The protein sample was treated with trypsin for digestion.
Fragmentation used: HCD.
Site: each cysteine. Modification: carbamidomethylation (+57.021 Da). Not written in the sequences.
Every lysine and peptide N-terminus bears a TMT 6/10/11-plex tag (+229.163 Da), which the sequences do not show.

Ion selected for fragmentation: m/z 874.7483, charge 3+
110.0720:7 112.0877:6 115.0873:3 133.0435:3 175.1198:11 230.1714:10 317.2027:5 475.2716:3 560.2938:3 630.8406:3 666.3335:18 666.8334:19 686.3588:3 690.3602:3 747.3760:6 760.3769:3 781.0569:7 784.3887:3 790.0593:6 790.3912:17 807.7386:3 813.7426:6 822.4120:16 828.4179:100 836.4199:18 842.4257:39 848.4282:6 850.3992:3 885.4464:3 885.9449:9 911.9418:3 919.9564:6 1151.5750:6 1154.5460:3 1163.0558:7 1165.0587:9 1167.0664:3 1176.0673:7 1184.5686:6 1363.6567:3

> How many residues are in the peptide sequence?
20 residues long.

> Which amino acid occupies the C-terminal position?
R (arginine).

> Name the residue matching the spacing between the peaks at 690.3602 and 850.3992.
The spacing of 160.0390 matches cysteine (C) with carbamidomethylation, whose residue mass is 160.0306.

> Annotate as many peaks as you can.
  110.0720 imm(H)
  112.0877 imm(R-17)
  133.0435 imm(C(cam))
  175.1198 y1
  230.1714 intact tag
  317.2027 b1
  475.2716 b3
  560.2938 b8^2+
  666.3335 b10^2+
  666.8334 b10^2+ isotope
  686.3588 y5
  690.3602 b5
  760.3769 b12^2+
  850.3992 b6
  885.4464 b14^2+
  919.9564 b15-98^2+

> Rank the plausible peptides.
SASTNCLRPDTSLHS[Phospho]PERER - 0.98

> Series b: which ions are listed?
b1, b3, b5, b6, b8, b10, b12 and b14.

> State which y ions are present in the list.
y1 and y5.

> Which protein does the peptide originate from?
Regulating synaptic membrane exocytosis protein 1 (Rims1, Q99NE5), residues 885 to 904.

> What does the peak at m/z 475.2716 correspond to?
At m/z 475.2716: b3, corresponding to the first 3 residues (SAS), charge 1+.